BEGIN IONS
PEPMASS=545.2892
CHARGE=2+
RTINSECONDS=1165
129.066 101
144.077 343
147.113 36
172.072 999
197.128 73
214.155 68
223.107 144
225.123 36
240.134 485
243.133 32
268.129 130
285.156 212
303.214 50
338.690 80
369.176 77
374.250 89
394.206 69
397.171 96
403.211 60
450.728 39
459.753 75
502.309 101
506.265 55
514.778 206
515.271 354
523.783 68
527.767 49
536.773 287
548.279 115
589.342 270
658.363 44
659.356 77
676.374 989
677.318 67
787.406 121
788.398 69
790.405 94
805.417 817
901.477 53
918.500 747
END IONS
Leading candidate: (+43.01)-QLESSQARK
Estimated confidence: more likely than not, 80%
Matched peaks: [(144.08, "a1"), (147.11, "y1"), (172.07, "b1"), (225.12, "LE-H2O internal"), (243.13, "LE internal"), (268.13, "b2-NH3"), (285.16, "b2"), (303.21, "y2"), (338.69, "y6++"), (374.25, "y3"), (394.21, "y7-H2O++"), (397.17, "b3-NH3"), (403.21, "y7++"), (459.75, "y8++"), (502.31, "y4"), (536.77, "p-NH3++"), (589.34, "y5"), (658.36, "y6-H2O"), (676.37, "y6"), (787.41, "y7-H2O"), (805.42, "y7"), (901.48, "y8-NH3"), (918.50, "y8")]

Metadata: Digest: trypsin. Mass spectrometer Orbitrap Exploris 480, fragmentation HCD.